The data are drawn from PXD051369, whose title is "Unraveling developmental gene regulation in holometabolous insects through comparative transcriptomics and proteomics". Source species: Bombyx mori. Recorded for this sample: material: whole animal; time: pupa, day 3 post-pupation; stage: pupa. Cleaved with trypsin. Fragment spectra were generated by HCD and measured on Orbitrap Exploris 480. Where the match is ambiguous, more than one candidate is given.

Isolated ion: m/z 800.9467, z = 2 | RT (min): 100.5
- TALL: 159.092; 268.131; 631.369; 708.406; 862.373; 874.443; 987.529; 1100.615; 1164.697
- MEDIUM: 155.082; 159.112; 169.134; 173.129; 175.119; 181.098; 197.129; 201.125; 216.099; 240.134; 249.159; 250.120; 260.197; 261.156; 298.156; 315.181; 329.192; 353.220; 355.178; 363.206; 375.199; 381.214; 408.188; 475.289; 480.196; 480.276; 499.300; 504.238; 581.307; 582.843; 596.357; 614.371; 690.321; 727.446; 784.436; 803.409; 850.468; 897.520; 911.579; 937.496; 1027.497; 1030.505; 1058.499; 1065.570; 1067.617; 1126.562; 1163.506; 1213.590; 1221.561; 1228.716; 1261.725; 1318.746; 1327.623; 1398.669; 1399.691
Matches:
1. VSWKLIALWENNK: near certain, 99%
Mods: none
Calculated mass: 1599.8773 Da
Cleavages seen: 9 of 12
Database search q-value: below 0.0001
Order not fixed by the main ion series: V1-W3, N12-K13
Assignments: 159.092 [imm. W], 159.112 [a2], 261.156 [y2], 355.178 [b3-H2O], 375.199 [y3], 504.238 [y4], 596.357 [b5-H2O], 614.371 [b5], 690.321 [y5], 727.446 [b6], 803.409 [y6], 874.443 [y7], 911.579 [b8], 987.529 [y8], 1100.615 [y9], 1228.716 [y10]
Likely co-fragmented peptide: GEPGPPGLLGIDGLPGR/2 at m/z 801.44, with 175.119 [y1], 329.192 [y3], 499.300 [y5], 784.436 [y8], 897.520 [y9], 1067.617 [y11], 1261.725 [y13], 1318.746 [y14]